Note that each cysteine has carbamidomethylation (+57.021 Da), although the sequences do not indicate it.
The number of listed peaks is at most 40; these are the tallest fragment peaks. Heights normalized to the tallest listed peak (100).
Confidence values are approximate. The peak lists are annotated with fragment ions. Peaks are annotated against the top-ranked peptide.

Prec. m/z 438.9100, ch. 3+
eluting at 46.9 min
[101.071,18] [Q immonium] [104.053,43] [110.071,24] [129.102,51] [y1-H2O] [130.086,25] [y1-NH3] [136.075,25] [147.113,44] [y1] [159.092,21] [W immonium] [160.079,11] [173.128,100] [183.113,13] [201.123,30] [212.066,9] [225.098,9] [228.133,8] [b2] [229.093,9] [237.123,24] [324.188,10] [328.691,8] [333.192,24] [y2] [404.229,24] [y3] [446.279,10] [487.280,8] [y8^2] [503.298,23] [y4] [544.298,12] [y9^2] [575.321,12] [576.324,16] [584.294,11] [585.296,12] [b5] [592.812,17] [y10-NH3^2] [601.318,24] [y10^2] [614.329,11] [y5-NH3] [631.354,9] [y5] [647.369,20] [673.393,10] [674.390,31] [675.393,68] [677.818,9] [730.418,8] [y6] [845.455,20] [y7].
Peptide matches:
1) LNNKDVQVAWK	secure
PTMs: none
Chemical formula: C59H95N17O17
Matched intensity: 42%
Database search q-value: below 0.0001
Measured neutral mass: 1313.708 Da

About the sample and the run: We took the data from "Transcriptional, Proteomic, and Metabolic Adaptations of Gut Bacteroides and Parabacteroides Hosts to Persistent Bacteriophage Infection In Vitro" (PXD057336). Proteolysis: trypsin. The instrument in this experiment was Orbitrap Exploris 480; ions were fragmented by HCD.